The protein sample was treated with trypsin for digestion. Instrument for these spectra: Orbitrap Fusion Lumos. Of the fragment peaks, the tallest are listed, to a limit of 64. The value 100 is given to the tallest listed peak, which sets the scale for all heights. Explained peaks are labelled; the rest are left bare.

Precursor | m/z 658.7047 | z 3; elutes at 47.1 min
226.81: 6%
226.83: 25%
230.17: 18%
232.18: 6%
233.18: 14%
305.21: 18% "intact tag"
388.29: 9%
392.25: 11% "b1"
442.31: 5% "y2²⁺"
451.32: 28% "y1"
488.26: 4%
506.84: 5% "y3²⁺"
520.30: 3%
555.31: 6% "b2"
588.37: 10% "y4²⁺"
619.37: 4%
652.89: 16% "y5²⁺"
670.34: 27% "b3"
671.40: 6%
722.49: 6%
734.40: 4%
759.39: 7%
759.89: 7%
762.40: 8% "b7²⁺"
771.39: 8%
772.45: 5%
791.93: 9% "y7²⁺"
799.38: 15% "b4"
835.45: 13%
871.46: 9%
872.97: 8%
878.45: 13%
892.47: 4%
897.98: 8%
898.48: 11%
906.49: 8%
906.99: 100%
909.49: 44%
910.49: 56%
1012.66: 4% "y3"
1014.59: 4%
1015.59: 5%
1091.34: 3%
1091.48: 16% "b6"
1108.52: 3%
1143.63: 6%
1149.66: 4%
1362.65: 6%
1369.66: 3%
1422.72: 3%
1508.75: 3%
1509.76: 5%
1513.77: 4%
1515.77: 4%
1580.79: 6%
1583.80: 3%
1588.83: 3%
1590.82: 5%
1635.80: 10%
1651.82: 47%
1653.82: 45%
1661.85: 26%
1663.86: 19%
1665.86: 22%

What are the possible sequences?
(tmtpro)-SYDEYEK(tmtpro)K(tmtpro)
Confidence: 0.99

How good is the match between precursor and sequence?
The deviation from the calculated m/z of 658.7049 is -0.2 ppm.

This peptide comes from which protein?
Putative lipoprotein (Bd0275, Q6MR26), residues 123 to 130.

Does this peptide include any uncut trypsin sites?
The number of missed sites is 1: after K7.

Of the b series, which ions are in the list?
b1, b2, b3, b4, b6 and b7.